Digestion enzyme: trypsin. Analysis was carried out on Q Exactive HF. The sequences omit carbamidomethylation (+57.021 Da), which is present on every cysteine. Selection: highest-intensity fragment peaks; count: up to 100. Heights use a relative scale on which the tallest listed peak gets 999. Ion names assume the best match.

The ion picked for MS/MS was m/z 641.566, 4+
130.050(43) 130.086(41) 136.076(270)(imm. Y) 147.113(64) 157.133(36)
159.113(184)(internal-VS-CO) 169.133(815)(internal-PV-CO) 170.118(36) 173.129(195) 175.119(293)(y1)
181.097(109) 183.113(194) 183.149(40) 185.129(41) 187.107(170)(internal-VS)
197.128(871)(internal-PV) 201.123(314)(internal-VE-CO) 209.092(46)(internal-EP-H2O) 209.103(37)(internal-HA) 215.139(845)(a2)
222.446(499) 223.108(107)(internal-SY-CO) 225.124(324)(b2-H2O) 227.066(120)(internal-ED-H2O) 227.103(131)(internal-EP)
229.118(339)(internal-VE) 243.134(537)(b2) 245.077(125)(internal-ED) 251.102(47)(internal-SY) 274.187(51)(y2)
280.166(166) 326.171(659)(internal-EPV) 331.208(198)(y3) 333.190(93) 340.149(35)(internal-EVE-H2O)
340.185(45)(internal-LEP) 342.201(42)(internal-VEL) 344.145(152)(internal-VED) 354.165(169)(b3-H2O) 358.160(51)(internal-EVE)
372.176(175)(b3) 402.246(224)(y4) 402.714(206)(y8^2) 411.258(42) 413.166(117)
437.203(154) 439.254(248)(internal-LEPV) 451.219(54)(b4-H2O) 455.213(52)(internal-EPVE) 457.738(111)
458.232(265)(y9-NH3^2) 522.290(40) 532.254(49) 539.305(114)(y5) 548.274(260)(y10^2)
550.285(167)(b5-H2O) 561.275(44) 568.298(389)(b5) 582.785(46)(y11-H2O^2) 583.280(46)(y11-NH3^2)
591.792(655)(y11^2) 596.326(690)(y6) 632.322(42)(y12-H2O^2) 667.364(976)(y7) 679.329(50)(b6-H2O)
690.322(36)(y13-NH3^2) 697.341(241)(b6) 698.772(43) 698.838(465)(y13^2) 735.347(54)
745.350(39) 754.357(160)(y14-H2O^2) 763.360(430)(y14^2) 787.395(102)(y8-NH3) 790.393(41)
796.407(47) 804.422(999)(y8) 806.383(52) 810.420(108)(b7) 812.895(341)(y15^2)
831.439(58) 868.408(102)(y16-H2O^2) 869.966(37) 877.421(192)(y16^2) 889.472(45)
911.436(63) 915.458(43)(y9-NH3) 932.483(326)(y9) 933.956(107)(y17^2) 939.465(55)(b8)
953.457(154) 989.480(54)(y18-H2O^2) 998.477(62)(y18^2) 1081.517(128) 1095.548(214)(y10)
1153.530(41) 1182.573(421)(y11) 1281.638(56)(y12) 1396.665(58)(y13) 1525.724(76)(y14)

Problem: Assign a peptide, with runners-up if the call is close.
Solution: ELEPVELEVEDVSYQHAGHAGVR (almost certain, 99%)

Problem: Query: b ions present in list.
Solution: b2, b3, b5, b6, b7 and b8.

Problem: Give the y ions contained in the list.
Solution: y1, y2, y3, y4, y5, y6, y7, y8, y9, y10, y11, y12, y13, y14, y15, y16, y17 and y18.

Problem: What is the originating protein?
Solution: Fe-S metabolism associated domain-containing protein (KK1_021473, A0A151UD04), residues 234 to 256.

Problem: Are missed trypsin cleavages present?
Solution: No, none.